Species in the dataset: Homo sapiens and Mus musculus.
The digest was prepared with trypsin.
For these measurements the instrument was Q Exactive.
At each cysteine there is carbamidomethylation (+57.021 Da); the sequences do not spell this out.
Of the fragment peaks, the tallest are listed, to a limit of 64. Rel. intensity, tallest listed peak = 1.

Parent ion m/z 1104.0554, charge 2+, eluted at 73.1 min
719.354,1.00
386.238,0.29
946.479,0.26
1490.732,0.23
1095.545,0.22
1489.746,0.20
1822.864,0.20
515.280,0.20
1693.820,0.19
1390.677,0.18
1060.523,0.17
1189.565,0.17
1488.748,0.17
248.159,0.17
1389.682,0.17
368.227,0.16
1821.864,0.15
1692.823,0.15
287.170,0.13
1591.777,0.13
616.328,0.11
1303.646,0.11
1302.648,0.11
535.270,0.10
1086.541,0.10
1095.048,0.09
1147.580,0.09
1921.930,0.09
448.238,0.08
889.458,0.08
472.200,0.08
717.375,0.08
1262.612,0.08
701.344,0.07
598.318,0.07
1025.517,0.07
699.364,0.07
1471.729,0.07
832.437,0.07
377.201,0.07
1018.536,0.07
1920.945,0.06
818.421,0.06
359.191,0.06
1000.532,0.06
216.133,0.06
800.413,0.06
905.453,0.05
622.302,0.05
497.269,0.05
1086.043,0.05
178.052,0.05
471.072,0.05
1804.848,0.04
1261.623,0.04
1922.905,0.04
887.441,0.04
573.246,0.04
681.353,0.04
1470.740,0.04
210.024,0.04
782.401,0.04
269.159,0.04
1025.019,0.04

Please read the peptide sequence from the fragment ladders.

At charge 2+, a precursor m/z of 1104.0554 gives a neutral mass of 2206.096 Da.

y ions read from the C-terminal end; the starting point is water plus a proton (19.018):
y2 248.159: +229.141 = tentatively K + T, order unknown
y3 377.201: +129.042 = E
y4 448.238: +71.037 = A
y5 535.270: +87.032 = S
y6 622.302: +87.032 = S
y7 719.354: +97.052 = P
y8 832.437: +113.083 = L/I
y9 889.458: +57.021 = G
y10 946.479: +57.021 = G
y11 1060.523: +114.044 = N
y12 1189.565: +129.042 = E
y13 1302.648: +113.083 = L/I
y14 1389.682: +87.034 = S
y15 1490.732: +101.050 = T
y16 1591.777: +101.045 = T
y17 1692.823: +101.046 = T
y18 1821.864: +129.041 = E
y19 1920.945: +99.081 = V
The whole peptide (MH+) lies 286.16 above the last y ion, matching residues left unassigned

The b ions, taken from the N-terminus, build up from a proton (1.007):
b ion 287.170: +286.163 = residues left unassigned
b ion 386.238: +99.068 = V
b ion 515.280: +129.042 = E
b ion 616.328: +101.048 = T
b ion 717.375: +101.047 = T
b ion 818.421: +101.046 = T
b ion 905.453: +87.032 = S
b ion 1018.536: +113.083 = L/I
b ion 1147.580: +129.044 = E
b ion 1261.623: +114.043 = N
b ion 1488.748: +227.125 = tentatively A + R, or L/I + N, or Q + V, order unknown

The steps fix [286.163 Da]VETTTSLENGGLPSSAE[229.141 Da], where a mass stands for residues that they leave open. Any L could be I.

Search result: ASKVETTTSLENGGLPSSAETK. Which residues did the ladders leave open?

286.163: ASK, 286.164 by calculation
229.141: TK, 229.143 by calculation
Whole peptide: calculated 2206.096 Da, measured 2206.096.

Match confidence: near certain, 99%
Peak annotations: y(2) 248.159, y(3) 377.201, y(4) 448.238, y(5) 535.270, y(6) 622.302, y(7) 719.354, y(8) 832.437, y(9) 889.458, y(10) 946.479, y(11) 1060.523, y(12) 1189.565, y(13) 1302.648, y(14) 1389.682, y(15) 1490.732, y(16) 1591.777, y(17) 1692.823, y(18) 1821.864, y(19) 1920.945, y(20)^2 1025.019, b(3) 287.170, b(4) 386.238, b(5) 515.280, b(6) 616.328, b(7) 717.375, b(8) 818.421, b(9) 905.453, b(10) 1018.536, b(11) 1147.580, b(12) 1261.623, b(15) 1488.748, y(3)-H2O 359.191, y(7)-H2O 701.344, y(18)-NH3 1804.848, b(3)-H2O 269.159, b(4)-H2O 368.227, b(5)-H2O 497.269, b(6)-H2O 598.318, b(7)-H2O 699.364, b(8)-H2O 800.413, b(9)-H2O 887.441, b(10)-H2O 1000.532, b(15)-H2O 1470.740, b(15)-NH3 1471.729, p-H2O^2 1095.048, p-NH3^2 1095.545, internal SK 216.133, internal PSSAE 472.200, internal PSSAET 573.246, y(20)^2 M+1 1025.517, y(13) M+1 1303.646, y(14) M+1 1390.677, b(15) M+1 1489.746, y(17) M+1 1693.820, y(18) M+1 1822.864